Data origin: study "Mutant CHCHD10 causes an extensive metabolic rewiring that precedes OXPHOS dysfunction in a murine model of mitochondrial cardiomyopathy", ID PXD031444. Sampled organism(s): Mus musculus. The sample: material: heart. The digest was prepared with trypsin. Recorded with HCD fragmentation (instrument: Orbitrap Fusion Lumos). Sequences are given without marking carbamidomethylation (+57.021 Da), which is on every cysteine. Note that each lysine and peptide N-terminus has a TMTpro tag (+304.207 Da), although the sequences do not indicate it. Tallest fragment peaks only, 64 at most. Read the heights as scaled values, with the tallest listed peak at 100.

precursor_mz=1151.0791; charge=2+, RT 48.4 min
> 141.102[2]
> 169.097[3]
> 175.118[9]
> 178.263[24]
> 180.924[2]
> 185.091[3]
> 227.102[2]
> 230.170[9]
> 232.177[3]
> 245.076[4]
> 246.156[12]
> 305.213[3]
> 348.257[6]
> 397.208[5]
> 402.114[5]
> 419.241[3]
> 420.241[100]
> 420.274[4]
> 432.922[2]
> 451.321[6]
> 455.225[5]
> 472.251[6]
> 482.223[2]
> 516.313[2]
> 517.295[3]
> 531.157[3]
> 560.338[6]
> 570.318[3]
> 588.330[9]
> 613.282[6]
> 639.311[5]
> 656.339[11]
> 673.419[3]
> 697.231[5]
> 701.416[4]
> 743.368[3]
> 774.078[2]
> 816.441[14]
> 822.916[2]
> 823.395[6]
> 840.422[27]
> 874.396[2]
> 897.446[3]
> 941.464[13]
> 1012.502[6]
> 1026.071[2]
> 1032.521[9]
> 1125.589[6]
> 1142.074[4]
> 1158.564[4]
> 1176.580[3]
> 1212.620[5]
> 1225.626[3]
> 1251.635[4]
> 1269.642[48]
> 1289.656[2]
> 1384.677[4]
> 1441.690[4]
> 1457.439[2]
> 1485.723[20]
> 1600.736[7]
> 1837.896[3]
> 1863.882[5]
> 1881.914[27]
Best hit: DPALDTN(deam)GSLATPSPSPEAR
Conf.: firm
Competing matches: none in contention
Elemental formula: C91[13C]7H158N24[15N]2O37; Intensity explained: 79%; Backbone bonds with an ion: 17 of 19; Protein match: LIM domain-binding protein 3 (Ldb3, Q9JKS4); Protein's organism: Mus musculus
Fragment matches: 175.118 y1; 246.156 y2; 472.251 y4; 656.339 y6; 743.368 y7; 840.422 y8; 941.464 y9; 1012.502 y10; 1125.589 y11; 1212.620 y12; 1269.642 y13; 1384.677 y14; 1485.723 y15; 1600.736 y16; 1881.914 y19; 420.241 b1; 517.295 b2; 588.330 b3; 701.416 b4; 816.441 b5; 1032.521 b7; 1176.580 b9; 1289.656 b10; 455.225 y4-NH3; 639.311 y6-NH3; 823.395 y8-NH3; 1251.635 y13-H2O; 570.318 b3-H2O; 1158.564 b9-H2O; 560.338 a3; 673.419 a4; 1142.074 prec-H2O^2+; 141.102 int PA-CO; 169.097 int PA; 185.091 int PS; 227.102 int PE; 397.208 int PALD; 482.223 int PSPEA; 613.282 int PALDTN(deam); 305.213 intact tag